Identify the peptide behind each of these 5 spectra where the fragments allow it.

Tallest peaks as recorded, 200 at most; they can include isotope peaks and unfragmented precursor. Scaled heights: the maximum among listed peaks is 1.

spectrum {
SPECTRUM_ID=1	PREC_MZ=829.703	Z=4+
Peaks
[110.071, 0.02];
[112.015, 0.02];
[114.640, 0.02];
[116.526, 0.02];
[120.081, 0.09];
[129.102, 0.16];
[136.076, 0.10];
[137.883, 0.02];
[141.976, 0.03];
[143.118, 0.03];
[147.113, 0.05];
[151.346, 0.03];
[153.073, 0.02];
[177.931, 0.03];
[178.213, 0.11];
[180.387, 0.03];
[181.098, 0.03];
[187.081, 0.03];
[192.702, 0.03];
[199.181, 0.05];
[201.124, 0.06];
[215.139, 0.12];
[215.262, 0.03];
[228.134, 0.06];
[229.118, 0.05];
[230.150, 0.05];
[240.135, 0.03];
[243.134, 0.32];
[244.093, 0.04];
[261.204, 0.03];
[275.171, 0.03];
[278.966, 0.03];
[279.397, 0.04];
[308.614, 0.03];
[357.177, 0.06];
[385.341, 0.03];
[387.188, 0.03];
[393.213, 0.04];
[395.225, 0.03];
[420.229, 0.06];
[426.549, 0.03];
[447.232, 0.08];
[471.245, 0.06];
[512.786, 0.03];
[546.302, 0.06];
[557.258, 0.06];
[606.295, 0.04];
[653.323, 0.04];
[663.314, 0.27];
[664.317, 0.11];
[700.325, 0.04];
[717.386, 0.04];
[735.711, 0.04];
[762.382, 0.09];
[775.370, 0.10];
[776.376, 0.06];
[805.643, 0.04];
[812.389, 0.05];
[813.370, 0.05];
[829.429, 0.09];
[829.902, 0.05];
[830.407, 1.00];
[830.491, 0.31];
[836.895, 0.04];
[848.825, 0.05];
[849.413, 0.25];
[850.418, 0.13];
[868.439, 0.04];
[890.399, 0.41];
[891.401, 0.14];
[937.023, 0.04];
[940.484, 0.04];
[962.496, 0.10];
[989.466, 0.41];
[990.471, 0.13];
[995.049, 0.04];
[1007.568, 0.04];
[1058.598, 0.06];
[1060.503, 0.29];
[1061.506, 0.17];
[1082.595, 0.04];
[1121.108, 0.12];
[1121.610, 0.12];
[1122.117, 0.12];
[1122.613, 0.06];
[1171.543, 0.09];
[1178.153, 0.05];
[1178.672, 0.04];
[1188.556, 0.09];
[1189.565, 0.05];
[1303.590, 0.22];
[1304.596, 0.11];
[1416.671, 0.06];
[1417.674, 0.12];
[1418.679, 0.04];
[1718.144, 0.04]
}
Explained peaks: -
Proposed peptides: unassigned

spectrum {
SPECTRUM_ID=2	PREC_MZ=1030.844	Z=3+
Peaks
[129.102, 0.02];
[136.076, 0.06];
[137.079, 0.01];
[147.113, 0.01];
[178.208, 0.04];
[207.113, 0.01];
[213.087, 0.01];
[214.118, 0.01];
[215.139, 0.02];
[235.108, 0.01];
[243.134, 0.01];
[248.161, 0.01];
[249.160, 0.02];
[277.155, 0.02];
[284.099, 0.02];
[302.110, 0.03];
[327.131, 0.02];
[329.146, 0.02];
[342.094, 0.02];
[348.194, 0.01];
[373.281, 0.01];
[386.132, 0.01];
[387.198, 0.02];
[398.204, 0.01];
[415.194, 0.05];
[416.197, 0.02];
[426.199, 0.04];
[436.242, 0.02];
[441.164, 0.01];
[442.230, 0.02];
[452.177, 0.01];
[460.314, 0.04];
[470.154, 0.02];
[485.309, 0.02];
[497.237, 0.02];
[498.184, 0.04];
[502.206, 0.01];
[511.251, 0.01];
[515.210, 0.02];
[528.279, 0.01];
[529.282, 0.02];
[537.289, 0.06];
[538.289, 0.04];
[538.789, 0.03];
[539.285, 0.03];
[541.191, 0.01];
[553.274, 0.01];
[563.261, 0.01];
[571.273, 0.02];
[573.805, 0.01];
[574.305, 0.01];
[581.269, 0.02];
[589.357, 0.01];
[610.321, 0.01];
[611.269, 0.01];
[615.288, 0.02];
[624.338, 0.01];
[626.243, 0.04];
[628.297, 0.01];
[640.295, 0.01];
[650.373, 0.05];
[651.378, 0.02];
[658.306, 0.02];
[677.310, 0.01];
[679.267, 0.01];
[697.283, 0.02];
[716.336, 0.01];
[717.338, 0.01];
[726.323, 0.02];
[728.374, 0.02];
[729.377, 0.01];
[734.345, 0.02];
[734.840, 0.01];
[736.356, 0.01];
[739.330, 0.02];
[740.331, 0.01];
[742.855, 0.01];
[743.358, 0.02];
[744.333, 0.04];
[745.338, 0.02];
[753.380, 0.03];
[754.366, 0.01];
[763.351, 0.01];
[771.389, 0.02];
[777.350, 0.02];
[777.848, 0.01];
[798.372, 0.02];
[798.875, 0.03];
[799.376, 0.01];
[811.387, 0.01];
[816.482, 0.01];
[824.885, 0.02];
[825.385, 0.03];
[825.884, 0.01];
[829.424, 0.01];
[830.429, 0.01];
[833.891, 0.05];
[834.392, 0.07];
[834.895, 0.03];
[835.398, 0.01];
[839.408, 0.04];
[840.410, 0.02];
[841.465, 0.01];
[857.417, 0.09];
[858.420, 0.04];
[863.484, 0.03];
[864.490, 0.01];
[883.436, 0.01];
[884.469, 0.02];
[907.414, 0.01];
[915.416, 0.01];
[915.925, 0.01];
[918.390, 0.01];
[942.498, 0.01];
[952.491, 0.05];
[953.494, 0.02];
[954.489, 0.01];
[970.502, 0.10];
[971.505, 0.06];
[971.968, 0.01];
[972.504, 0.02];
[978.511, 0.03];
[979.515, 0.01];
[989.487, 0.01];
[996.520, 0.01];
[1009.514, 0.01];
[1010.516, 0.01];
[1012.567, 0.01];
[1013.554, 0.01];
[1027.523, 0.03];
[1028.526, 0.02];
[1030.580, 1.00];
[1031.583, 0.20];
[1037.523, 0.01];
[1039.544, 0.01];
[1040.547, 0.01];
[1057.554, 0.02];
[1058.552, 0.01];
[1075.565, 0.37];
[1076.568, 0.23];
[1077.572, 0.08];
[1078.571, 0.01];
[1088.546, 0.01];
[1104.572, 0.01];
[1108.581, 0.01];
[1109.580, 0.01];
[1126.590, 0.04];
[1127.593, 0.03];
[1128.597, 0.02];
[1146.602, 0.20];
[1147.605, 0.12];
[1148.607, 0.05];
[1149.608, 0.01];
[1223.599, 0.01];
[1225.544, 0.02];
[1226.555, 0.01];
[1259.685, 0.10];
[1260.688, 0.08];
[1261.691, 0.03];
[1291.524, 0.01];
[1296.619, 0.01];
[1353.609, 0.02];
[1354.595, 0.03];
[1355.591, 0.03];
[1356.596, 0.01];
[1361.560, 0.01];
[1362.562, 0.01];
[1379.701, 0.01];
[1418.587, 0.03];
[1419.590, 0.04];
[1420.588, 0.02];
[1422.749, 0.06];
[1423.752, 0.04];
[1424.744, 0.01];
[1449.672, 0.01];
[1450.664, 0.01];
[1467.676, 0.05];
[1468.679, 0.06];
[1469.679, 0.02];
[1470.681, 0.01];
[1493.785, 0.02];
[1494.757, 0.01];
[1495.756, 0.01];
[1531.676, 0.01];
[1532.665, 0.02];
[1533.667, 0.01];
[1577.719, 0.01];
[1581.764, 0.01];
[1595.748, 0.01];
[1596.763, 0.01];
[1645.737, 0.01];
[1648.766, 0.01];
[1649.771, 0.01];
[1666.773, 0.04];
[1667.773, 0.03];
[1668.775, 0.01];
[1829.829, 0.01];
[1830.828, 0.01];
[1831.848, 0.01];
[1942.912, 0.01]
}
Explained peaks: 147.113 = y1, 248.161 = y2, 436.242 = y4, 537.289 = y5, 650.373 = y6, 863.484 = y8, 978.511 = y9, 1075.565 = y10, 1146.602 = y11, 573.805 = y11^2+, 1259.685 = y12, 1422.749 = y13, 1493.785 = y14, 426.199 = b5, 563.261 = b6, 726.323 = b7, 839.408 = b8, 952.491 = b9, 1009.514 = b10, 1108.581 = b11, 1223.599 = b12, 1467.676 = b14, 734.345 = b14^2+, 1595.748 = b15, 798.372 = b15^2+, 1666.773 = b16, 833.891 = b16^2+, 1829.829 = b17, 915.416 = b17^2+, 1942.912 = b18, 971.968 = b18^2+, 129.102 = y1-H2O, 1057.554 = y10-H2O, 529.282 = y10-H2O^2+, 207.113 = b2-H2O, 1449.672 = b14-H2O, 1577.719 = b15-H2O, 1648.766 = b16-H2O, 824.885 = b16-H2O^2+, 825.385 = b16-NH3^2+, 398.204 = a5, 213.087 = int. PD, 214.118 = int. NV, 215.139 = int. IT, 235.108 = int. AY, 249.160 = int. YI-CO, 277.155 = int. YI, 327.131 = int. PDN, 329.146 = int. DNV, 348.194 = int. AYL, 442.230 = int. DNVI, 539.285 = int. PDNVI, 136.076 = immonium Y, 137.079 = immonium Y isotope, 538.289 = y5 isotope, 574.305 = y11^2+ isotope, 651.378 = y6 isotope, 734.840 = b14^2+ isotope, 798.875 = b15^2+ isotope, 799.376 = b15^2+ 2nd isotope, 825.884 = b16-NH3^2+ isotope, 834.392 = b16^2+ isotope, 834.895 = b16^2+ 2nd isotope, 835.398 = b16^2+ 3rd isotope, 840.410 = b8 isotope, 864.490 = y8 isotope, 915.925 = b17^2+ isotope, 953.494 = b9 isotope, 954.489 = b9 2nd isotope, 979.515 = y9 isotope, 1010.516 = b10 isotope, 1058.552 = y10-H2O isotope, 1076.568 = y10 isotope, 1077.572 = y10 2nd isotope, 1078.571 = y10 3rd isotope, 1109.580 = b11 isotope, 1147.605 = y11 isotope, 1148.607 = y11 2nd isotope, 1149.608 = y11 3rd isotope, 1260.688 = y12 isotope, 1261.691 = y12 2nd isotope, 1423.752 = y13 isotope, 1424.744 = y13 2nd isotope, 1450.664 = b14-H2O isotope, 1468.679 = b14 isotope, 1469.679 = b14 2nd isotope, 1470.681 = b14 3rd isotope, 1596.763 = b15 isotope, 1649.771 = b16-H2O isotope, 1667.773 = b16 isotope, 1668.775 = b16 2nd isotope, 1830.828 = b17 isotope, 1831.848 = b17 2nd isotope
Proposed peptides:
- (-18.01)-ELGSGHYIIGVDEDQAYLAPDNVITSTTK as its M+2 isotope (firm, 99%)
Mods: cyclisation to pyroglutamate on the N-terminus | Monoisotopic mass: 3087.5037 Da | Bond coverage: 21 of 28

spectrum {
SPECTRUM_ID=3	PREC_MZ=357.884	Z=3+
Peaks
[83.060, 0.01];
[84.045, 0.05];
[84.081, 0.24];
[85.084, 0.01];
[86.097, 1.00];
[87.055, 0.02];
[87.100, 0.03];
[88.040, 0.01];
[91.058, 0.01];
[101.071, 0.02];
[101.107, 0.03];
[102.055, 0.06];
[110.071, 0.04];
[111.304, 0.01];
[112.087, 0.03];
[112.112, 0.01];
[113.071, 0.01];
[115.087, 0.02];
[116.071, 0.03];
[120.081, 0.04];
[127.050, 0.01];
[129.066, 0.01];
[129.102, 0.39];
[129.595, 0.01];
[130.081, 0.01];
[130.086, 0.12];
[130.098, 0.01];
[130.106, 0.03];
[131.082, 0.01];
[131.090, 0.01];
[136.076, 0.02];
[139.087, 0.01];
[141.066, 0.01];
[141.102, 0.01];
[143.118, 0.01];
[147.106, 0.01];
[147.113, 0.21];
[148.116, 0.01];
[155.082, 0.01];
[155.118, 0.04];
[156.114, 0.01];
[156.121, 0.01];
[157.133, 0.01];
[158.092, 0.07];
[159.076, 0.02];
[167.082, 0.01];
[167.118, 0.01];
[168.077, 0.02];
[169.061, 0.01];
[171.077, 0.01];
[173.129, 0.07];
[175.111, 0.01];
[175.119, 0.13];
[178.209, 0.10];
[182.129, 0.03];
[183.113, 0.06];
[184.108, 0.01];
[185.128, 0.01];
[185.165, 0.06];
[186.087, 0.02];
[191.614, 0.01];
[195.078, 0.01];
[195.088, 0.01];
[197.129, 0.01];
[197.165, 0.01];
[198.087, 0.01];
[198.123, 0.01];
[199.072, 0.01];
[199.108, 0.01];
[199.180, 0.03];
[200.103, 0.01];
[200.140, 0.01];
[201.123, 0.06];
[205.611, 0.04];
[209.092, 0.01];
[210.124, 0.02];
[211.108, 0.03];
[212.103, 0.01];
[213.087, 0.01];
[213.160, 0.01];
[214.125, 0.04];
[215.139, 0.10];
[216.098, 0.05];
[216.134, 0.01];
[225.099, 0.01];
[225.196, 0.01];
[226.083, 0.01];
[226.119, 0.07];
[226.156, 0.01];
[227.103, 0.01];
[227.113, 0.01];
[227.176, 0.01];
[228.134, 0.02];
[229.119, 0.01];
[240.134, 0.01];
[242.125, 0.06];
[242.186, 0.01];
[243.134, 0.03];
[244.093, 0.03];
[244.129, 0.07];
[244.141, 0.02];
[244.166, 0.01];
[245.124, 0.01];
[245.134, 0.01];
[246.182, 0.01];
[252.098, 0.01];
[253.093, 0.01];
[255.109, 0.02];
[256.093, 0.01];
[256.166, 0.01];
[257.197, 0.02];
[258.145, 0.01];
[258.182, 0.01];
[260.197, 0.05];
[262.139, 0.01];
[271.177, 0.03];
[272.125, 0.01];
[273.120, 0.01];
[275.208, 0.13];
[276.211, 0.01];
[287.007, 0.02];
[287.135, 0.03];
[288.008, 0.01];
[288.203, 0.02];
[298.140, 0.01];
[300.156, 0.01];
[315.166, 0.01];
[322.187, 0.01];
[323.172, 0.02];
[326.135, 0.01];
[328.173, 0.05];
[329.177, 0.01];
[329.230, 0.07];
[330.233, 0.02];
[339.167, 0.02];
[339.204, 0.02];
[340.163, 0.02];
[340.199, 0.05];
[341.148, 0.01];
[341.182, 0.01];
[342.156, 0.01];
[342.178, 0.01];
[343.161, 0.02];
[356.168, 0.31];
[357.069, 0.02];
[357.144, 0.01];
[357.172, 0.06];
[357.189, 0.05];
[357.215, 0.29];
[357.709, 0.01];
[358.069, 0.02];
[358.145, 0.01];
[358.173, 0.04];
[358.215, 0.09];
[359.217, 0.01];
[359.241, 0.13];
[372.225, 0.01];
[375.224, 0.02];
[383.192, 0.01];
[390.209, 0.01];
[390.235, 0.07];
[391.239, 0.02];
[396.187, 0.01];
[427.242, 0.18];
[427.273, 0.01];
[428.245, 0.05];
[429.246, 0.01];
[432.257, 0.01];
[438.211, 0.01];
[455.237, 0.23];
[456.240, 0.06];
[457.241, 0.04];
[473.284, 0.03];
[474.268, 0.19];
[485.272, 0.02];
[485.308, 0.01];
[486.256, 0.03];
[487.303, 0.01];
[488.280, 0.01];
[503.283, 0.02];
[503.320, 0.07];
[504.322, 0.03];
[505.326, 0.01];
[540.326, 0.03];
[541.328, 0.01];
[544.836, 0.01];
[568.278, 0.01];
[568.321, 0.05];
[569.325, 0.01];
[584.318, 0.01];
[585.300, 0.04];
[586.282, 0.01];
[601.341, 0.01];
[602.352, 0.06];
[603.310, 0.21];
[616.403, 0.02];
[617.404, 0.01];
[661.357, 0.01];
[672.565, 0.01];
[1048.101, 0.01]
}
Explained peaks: 147.113 = y1, 260.197 = y2, 244.166 = y4^2+, 602.352 = y5, 244.129 = b2, 129.102 = y1-H2O, 130.086 = y1-NH3, 242.186 = y2-H2O, 226.119 = b2-H2O, 227.103 = b2-NH3, 339.204 = b3-H2O, 341.182 = b6-H2O^2+, 101.107 = a1, 216.134 = a2, 343.161 = int. IN(+0.98)N, 456.240 = int. IIN(+0.98)N, 84.081 = immonium K-NH3, 86.097 = immonium L/I, 87.055 = immonium N, 85.084 = immonium K-NH3 isotope, 87.100 = immonium L/I isotope, 148.116 = y1 isotope, 457.241 = int. IIN(+0.98)N isotope
Proposed peptides:
- KN(+0.98)IIN(+0.98)NIIK (fair, 65%)
- KN(+0.98)IINN(+0.98)IIK (speculative, 35%)
Localization is not certain.

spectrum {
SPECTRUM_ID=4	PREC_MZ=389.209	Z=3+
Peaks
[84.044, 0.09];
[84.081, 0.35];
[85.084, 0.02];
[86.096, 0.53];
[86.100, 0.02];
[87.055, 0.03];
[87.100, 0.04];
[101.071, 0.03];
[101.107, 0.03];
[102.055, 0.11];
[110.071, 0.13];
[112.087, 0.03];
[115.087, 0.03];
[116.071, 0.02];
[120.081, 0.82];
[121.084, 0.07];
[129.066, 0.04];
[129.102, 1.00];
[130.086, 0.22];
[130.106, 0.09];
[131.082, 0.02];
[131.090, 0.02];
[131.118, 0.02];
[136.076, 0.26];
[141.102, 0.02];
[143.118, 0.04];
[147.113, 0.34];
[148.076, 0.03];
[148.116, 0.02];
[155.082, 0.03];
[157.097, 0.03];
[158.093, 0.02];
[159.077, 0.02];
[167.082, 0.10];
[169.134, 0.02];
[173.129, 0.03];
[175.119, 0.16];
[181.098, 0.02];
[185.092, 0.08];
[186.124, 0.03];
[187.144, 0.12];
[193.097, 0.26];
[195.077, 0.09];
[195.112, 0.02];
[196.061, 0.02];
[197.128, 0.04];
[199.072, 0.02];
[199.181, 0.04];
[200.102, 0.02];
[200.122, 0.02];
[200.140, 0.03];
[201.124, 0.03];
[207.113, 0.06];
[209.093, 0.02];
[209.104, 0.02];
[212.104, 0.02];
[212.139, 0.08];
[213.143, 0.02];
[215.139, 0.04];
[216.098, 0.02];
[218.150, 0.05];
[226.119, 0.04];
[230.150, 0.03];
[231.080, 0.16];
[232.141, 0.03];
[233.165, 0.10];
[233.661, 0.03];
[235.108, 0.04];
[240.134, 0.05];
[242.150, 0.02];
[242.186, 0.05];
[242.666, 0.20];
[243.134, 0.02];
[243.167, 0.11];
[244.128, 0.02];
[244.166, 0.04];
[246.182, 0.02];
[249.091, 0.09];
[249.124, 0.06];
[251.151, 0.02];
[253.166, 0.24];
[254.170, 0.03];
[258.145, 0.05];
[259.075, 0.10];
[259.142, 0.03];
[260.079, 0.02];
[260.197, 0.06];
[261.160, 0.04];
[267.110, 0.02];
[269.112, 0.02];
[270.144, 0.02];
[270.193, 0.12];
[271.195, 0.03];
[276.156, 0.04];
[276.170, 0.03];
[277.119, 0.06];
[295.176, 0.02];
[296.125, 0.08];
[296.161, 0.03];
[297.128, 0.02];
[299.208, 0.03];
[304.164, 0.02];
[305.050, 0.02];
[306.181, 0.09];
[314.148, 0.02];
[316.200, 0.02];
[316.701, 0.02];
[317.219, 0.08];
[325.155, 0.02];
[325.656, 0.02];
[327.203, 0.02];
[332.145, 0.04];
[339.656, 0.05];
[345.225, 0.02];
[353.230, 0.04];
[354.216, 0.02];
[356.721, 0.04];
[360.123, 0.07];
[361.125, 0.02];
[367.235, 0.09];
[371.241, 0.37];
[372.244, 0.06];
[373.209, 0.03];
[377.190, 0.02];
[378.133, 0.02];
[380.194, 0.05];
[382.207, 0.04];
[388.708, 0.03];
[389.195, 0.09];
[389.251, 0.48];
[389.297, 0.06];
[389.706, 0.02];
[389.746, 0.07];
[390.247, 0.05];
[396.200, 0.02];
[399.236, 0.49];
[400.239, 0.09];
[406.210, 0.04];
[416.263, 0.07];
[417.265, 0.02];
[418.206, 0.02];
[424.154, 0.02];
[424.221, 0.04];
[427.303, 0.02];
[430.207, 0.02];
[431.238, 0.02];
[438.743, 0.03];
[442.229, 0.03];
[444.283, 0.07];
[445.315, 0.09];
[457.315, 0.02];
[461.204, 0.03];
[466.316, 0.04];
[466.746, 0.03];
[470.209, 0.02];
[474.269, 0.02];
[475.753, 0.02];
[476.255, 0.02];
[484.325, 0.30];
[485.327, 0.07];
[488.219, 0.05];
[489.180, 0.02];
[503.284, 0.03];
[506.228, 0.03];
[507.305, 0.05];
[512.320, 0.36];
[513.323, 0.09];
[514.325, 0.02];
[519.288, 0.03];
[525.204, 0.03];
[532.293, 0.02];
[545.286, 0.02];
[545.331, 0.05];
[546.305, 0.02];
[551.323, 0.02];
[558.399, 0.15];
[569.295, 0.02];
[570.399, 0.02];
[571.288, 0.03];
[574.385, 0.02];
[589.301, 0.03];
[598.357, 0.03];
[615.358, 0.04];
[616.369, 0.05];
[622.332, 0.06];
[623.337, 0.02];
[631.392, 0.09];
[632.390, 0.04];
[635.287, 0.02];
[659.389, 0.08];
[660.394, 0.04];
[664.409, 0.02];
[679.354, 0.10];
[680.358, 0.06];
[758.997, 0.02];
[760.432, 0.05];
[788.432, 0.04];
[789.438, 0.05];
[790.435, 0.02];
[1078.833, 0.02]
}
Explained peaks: -
Proposed peptides: unknown

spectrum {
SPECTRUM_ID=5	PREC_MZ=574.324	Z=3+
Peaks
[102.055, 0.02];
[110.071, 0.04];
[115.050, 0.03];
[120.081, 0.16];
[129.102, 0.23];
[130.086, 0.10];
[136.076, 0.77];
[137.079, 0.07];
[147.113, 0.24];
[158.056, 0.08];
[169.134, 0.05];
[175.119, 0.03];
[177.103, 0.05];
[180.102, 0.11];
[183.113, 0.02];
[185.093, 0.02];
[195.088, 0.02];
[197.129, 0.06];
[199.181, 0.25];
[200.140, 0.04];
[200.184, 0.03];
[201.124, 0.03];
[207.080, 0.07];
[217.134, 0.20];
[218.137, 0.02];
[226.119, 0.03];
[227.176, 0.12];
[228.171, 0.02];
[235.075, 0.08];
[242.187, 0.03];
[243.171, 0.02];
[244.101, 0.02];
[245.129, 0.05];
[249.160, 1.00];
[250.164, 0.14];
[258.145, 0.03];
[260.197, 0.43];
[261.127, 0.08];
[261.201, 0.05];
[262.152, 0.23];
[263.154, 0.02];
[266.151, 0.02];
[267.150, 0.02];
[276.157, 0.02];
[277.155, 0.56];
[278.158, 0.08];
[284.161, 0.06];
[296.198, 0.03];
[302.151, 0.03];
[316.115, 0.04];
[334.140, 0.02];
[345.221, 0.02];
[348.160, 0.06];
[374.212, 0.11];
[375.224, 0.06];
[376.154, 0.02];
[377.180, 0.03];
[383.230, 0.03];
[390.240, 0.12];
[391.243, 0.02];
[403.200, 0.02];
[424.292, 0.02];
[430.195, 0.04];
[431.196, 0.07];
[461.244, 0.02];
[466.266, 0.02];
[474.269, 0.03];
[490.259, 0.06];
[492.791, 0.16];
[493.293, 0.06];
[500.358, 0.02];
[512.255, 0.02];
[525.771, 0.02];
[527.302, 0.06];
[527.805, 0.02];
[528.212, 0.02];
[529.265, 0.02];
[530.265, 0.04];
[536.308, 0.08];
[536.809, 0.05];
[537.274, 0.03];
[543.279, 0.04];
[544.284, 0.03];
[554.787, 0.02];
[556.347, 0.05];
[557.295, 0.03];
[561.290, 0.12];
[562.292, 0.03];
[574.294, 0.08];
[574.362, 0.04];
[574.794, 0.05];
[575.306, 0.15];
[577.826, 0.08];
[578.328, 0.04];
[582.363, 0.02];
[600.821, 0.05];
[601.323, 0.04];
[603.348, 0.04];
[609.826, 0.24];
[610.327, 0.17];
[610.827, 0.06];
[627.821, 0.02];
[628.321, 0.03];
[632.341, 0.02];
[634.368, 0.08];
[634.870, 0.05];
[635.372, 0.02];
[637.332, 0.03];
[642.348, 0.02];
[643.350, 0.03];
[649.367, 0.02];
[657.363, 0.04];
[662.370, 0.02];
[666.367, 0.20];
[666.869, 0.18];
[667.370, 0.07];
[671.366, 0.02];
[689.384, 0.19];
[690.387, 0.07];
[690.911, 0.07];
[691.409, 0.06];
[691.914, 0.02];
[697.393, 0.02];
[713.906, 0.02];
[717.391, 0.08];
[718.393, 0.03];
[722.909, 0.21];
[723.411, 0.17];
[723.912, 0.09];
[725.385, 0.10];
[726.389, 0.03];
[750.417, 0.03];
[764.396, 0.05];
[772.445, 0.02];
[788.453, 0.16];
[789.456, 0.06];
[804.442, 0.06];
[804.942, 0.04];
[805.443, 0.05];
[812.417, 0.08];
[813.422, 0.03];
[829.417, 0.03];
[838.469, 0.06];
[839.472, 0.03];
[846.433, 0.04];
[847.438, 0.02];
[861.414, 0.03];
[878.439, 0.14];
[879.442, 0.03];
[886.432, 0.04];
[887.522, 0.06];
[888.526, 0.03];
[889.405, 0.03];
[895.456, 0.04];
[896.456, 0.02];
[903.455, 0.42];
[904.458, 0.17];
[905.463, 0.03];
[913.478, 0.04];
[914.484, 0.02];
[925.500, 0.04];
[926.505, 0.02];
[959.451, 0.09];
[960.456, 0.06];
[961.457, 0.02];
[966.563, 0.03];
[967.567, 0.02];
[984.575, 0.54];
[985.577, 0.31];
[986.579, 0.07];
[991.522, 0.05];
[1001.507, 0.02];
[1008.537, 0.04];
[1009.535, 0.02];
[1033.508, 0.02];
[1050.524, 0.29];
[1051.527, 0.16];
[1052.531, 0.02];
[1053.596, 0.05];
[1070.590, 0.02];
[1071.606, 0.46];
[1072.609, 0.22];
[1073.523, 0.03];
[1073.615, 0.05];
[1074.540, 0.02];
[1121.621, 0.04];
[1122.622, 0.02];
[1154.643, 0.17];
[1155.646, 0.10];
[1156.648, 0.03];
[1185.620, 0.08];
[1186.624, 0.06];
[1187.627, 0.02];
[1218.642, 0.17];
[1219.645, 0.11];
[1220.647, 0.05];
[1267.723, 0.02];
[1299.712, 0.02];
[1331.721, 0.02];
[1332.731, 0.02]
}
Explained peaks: 147.113 = y1, 260.197 = y2, 375.224 = y3, 561.290 = y5, 689.384 = y6, 788.453 = y7, 887.522 = y8, 984.575 = y9, 492.791 = y9^2+, 1071.606 = y10, 536.308 = y10^2+, 1218.642 = y11, 609.826 = y11^2+, 1331.721 = y12, 666.367 = y12^2+, 722.909 = y13^2+, 804.442 = y14^2+, 277.155 = b2, 390.240 = b3, 129.102 = y1-H2O, 130.086 = y1-NH3, 242.187 = y2-H2O, 243.171 = y2-NH3, 543.279 = y5-H2O, 966.563 = y9-H2O, 1053.596 = y10-H2O, 527.302 = y10-H2O^2+, 1154.643 = y11-CH4SO, 577.826 = y11-CH4SO^2+, 600.821 = y11-H2O^2+, 1267.723 = y12-CH4SO, 634.368 = y12-CH4SO^2+, 657.363 = y12-H2O^2+, 690.911 = y13-CH4SO^2+, 713.906 = y13-H2O^2+, 772.445 = y14-CH4SO^2+, 249.160 = a2, 169.134 = int. PV-CO, 185.093 = int. SP, 197.129 = int. PV, 199.181 = int. LI-CO, 200.140 = int. KA, 207.080 = int. M(+15.99)S-CO, 227.176 = int. LI, 228.171 = int. VK, 235.075 = int. M(+15.99)S, 261.127 = int. IM(+15.99), 266.151 = int. SPV-H2O, 284.161 = int. SPV, 296.198 = int. PVV, 348.160 = int. IM(+15.99)S, 374.212 = int. LIM(+15.99), 383.230 = int. SPVV, 424.292 = int. PVVK, 430.195 = int. KADD, 431.196 = int. M(+15.99)SPV, 461.244 = int. LIM(+15.99)S, 537.274 = int. YLIM(+15.99), 136.076 = immonium Y, 137.079 = immonium Y isotope, 200.184 = int. LI-CO isotope, 250.164 = a2 isotope, 261.201 = y2 isotope, 278.158 = b2 isotope, 391.243 = b3 isotope, 493.293 = y9^2+ isotope, 527.805 = y10-H2O^2+ isotope, 536.809 = y10^2+ isotope, 562.292 = y5 isotope, 578.328 = y11-CH4SO^2+ isotope, 601.323 = y11-H2O^2+ isotope, 610.327 = y11^2+ isotope, 610.827 = y11^2+ 2nd isotope, 634.870 = y12-CH4SO^2+ isotope, 635.372 = y12-CH4SO^2+ 2nd isotope, 666.869 = y12^2+ isotope, 667.370 = y12^2+ 2nd isotope, 690.387 = y6 isotope, 691.409 = y13-CH4SO^2+ isotope, 691.914 = y13-CH4SO^2+ 2nd isotope, 723.411 = y13^2+ isotope, 723.912 = y13^2+ 2nd isotope, 789.456 = y7 isotope, 804.942 = y14^2+ isotope, 805.443 = y14^2+ 2nd isotope, 888.526 = y8 isotope, 967.567 = y9-H2O isotope, 985.577 = y9 isotope, 986.579 = y9 2nd isotope, 1072.609 = y10 isotope, 1073.615 = y10 2nd isotope, 1155.646 = y11-CH4SO isotope, 1156.648 = y11-CH4SO 2nd isotope, 1219.645 = y11 isotope, 1220.647 = y11 2nd isotope, 1332.731 = y12 isotope
Proposed peptides:
- LYLIM(+15.99)SPVVKADDLK (firm, 99%)
Mods: oxidation on M5 | Monoisotopic mass: 1719.9481 Da | Bond coverage: 13 of 14

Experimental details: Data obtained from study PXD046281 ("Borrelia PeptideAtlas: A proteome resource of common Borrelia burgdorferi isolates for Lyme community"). The sample was sourced from Borreliella burgdorferi. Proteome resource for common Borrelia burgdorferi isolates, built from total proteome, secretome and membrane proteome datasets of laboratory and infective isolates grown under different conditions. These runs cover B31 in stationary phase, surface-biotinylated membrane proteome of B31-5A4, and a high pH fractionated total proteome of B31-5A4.